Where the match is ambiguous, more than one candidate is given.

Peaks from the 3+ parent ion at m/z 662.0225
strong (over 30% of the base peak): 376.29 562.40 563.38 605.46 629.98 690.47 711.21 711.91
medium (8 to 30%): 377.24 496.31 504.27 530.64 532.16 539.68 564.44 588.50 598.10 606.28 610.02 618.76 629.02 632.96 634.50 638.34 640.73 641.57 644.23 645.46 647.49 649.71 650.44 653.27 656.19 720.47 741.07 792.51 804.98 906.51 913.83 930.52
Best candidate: [+229.1629]-RDLFTESWDTQK[+229.1629]
Estimated confidence: very high
Chemical formula: C83[13C]8H140N20[15N]2O27 | Error: -0.5 ppm | Bonds covered: 6 of 11 | Species: Homo sapiens
Peak annotations: 376.29 [y1] | 377.24 [y1 M+1] | 496.31 [b6 2+] | 504.27 [y2] | 539.68 [b7 2+] | 605.46 [y3] | 606.28 [y3 M+1] | 632.96 [b8 2+] | 656.19 [precursor-H2O 3+] | 690.47 [b9 2+] | 720.47 [y4] | 741.07 [b10 2+] | 804.98 [b11 2+] | 906.51 [y5]

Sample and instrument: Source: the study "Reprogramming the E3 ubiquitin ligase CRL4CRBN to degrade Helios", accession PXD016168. The sample was prepared from Homo sapiens. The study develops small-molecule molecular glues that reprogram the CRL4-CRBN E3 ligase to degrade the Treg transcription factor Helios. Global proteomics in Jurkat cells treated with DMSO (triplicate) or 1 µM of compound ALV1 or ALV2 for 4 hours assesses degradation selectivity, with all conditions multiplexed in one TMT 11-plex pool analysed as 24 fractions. Recorded for this sample: run type: fraction series; strain: Jurkat; material: cells; health: T-cell acute lymphoblastic leukemia cell line; time: 4 hours; tmt channels: vehicle (DMSO) x3, ALV1 1 µM, ALV2 1 µM; fraction: 24. The proteins had been digested by trypsin. Fragmentation was carried out by CID, with Orbitrap Fusion Lumos as the instrument. Fragments were measured at unit resolution, so match them within 0.5 m/z.